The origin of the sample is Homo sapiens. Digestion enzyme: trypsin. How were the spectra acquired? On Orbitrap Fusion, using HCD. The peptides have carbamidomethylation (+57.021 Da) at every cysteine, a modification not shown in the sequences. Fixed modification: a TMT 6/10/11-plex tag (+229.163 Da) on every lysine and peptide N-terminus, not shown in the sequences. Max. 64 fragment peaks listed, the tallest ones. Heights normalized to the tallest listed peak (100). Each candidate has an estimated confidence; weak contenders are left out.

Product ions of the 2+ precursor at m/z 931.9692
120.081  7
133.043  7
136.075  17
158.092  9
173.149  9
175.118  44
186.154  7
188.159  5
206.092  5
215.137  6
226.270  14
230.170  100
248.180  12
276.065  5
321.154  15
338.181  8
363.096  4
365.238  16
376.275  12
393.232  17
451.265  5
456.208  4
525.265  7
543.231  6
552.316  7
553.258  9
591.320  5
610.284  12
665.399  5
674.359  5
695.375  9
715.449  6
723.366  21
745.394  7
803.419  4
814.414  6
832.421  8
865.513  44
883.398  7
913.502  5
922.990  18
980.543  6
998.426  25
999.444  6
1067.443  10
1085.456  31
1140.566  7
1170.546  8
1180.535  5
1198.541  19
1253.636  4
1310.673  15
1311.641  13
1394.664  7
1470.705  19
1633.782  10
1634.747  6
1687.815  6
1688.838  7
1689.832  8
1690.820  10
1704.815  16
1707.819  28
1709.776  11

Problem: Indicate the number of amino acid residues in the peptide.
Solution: 13 residues.

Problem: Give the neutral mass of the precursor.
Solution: A neutral mass of 1861.924 Da follows from (m/z − 1.00728) × 2.

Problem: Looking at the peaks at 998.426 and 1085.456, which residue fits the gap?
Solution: The gap amounts to 87.030; the matching residue is serine (S) at residue mass 87.032.

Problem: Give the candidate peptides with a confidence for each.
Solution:
1. YCGLCDSIITIYR (99%)

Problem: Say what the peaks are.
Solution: cleaved tag = 230.17 | y1 = 175.12 | y7 = 865.51 | b7 = 1085.46 | b6 = 998.43 | b4 = 723.37 | y12 = 1470.71 | b8 = 1198.54 | b1 = 393.23 | imm Y = 136.08 | a1 = 365.24 | y2-NH3 = 321.15 | y11 = 1310.67 | b3 = 610.28 | b7-H2O = 1067.44 | b2 = 553.26 | y1-NH3 = 158.09 | a4 = 695.38 | y2 = 338.18 | a8 = 1170.55 | b10-H2O = 1394.66 | y4 = 552.32 | a2 = 525.27 | y9 = 1140.57 | imm C(cam) = 133.04 | b5 = 883.40 | internal IT = 215.14 | y8 = 980.54 | y5 = 665.40 | y3 = 451.27 | internal CD = 276.07 | b8-H2O = 1180.54 | internal CDS = 363.10

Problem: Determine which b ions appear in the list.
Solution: b1, b2, b3, b4, b5, b6, b7 and b8.